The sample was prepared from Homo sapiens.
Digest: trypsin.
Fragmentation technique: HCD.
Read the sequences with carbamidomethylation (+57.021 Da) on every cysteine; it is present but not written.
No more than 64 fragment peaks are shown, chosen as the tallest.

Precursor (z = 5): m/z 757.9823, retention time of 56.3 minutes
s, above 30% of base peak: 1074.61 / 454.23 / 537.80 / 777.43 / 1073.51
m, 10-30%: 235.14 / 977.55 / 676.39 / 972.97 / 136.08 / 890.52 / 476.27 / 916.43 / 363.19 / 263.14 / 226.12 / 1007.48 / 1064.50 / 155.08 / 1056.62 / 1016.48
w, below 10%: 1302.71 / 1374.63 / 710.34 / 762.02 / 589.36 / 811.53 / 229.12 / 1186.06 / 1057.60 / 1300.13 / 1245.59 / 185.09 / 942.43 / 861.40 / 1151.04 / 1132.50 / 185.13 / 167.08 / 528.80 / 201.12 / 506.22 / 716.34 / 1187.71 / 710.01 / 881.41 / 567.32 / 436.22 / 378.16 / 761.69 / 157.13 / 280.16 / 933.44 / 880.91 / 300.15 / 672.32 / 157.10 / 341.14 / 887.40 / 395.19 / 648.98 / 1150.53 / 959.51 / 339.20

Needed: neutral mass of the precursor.
Computed: 3784.875 Da. Method: (m/z − 1.00728) × 5.

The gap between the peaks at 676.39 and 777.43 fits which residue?
Measured gap 101.04 versus residue mass 101.05: a match to threonine (T).

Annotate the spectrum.
136.08 -> imm Y, 155.08 -> PG internal, 157.10 -> PS-28 internal, 157.13 -> AL-28 internal, 167.08 -> PS-18 internal, 185.09 -> PS internal, 185.13 -> AL internal, 201.12 -> LS internal, 226.12 -> QP internal, 229.12 -> LD internal, 235.14 -> a(2), 263.14 -> b(2), 300.15 -> ALD internal, 339.20 -> PGAL internal, 341.14 -> DQP internal, 363.19 -> y(3), 378.16 -> b(3), 454.23 -> PGALD internal, 476.27 -> y(4), 506.22 -> b(4), 528.80 -> y(10)-18^2, 537.80 -> y(10)^2, 567.32 -> PGALDL internal, 589.36 -> y(5), 648.98 -> b(17)^3, 676.39 -> y(6), 777.43 -> y(7), 880.91 -> b(15)^2, 881.41 -> b(15)^2 iso1, 887.40 -> b(7), 890.52 -> y(8), 916.43 -> b(16)^2, 972.97 -> b(17)^2, 977.55 -> y(9), 1007.48 -> b(18)-18^2, 1016.48 -> b(18)^2, 1064.50 -> b(19)-18^2, 1073.51 -> b(19)^2, 1074.61 -> y(10), 1132.50 -> b(10), 1150.53 -> b(21)^2, 1151.04 -> b(21)^2 iso1, 1186.06 -> b(22)^2, 1245.59 -> b(11), 1300.13 -> b(24)^2, 1302.71 -> y(12), 1374.63 -> b(12)

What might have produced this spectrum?
VYDQPFHSSALEKEEALSNPGALDLPSLTSLLSEK
Estimated confidence: 99%

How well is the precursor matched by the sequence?
That is an error of -7.8 ppm, since the calculated m/z is 757.9882.